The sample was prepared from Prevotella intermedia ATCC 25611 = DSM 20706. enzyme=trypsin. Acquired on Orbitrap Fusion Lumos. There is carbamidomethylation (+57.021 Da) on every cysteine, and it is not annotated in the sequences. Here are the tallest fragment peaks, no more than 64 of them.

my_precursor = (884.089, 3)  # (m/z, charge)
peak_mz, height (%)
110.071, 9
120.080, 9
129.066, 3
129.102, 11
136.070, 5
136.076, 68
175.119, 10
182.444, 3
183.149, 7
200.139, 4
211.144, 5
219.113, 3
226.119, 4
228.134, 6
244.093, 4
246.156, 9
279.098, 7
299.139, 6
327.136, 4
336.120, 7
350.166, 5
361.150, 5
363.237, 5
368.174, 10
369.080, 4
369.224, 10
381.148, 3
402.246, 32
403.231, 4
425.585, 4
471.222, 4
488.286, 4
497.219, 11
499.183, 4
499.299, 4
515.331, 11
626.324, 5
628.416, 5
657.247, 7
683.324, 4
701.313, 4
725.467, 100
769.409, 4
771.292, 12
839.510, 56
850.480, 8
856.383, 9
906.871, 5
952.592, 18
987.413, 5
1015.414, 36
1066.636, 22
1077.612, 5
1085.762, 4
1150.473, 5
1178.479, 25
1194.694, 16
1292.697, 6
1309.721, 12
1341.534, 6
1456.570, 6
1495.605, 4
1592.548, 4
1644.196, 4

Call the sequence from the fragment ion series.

The precursor, m/z 884.089 with charge state 3+, has neutral mass 2649.245 Da.

Start at 19.018 (water plus a proton) and follow the y series from the C-terminus:
y1 175.119: +156.101 = R
y2 246.156: +71.037 = A
y(n) 402.246: +156.090 = a gap consistent with R, or G + V
y(n) 515.331: +113.085 = L/I
y(n) 628.416: +113.085 = L/I
y(n) 725.467: +97.051 = P
y(n) 839.510: +114.043 = N
y(n) 952.592: +113.082 = L/I
y(n) 1066.636: +114.044 = N
y(n) 1194.694: +128.058 = a gap consistent with Q, or A + G
y(n) 1309.721: +115.027 = D
Beyond the last y ion, up to the whole peptide (MH+): 1340.53 = unidentified residues

We read the b series from the N-terminus, starting from a proton (1.007):
b(n) 368.174: +367.167 = unidentified residues
b(n) 497.219: +129.045 = E
b(n) 657.247: +160.028 = C(+57.02)
b(n) 771.292: +114.045 = a gap consistent with N, or G + G
b(n) 1015.414: +244.122 = a gap consistent with F + P, or L/I + M
b(n) 1178.479: +163.065 = Y
b(n) 1341.534: +163.055 = Y
b(n) 1456.570: +115.036 = D

Sequence with mass gaps: <gap 367.167>EC<gap 114.045><gap 244.122>YYD<gap 128.058>NLNPLL<gap 156.090>AR. L = Leu or Ile.

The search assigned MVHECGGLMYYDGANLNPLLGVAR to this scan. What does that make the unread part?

MVH accounts for the 367.167 gap (calc. 367.168).
GG accounts for the 114.045 gap (calc. 114.043).
LM accounts for the 244.122 gap (calc. 244.125).
GA accounts for the 128.058 gap (calc. 128.059).
GV accounts for the 156.090 gap (calc. 156.090).
Its calculated mass is 2649.250 Da, and the precursor gives 2649.245.

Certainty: secure, 99%
Fragment matches: 110.071 [Imm-H]; 129.066 [int GA]; 136.076 [Imm-Y]; 175.119 [y(1)]; 183.149 [int PL-CO]; 200.139 [int NL-CO]; 211.144 [int PL]; 228.134 [int NL]; 244.093 [int DGA]; 246.156 [y(2)]; 279.098 [int YD]; 299.139 [int YY-CO]; 327.136 [int YY]; 336.120 [int YDG]; 350.166 [b(3)-H2O]; 363.237 [y(7)++]; 368.174 [b(3)]; 402.246 [y(4)]; 497.219 [b(4)]; 499.183 [int YYDG]; 515.331 [y(5)]; 628.416 [y(6)]; 657.247 [b(5)]; 725.467 [y(7)]; 771.292 [b(7)]; 839.510 [y(8)]; 952.592 [y(9)]; 1015.414 [b(9)]; 1066.636 [y(10)]; 1178.479 [b(10)]; 1194.694 [y(12)]; 1292.697 [y(13)-NH3]; 1309.721 [y(13)]; 1341.534 [b(11)]; 1456.570 [b(12)]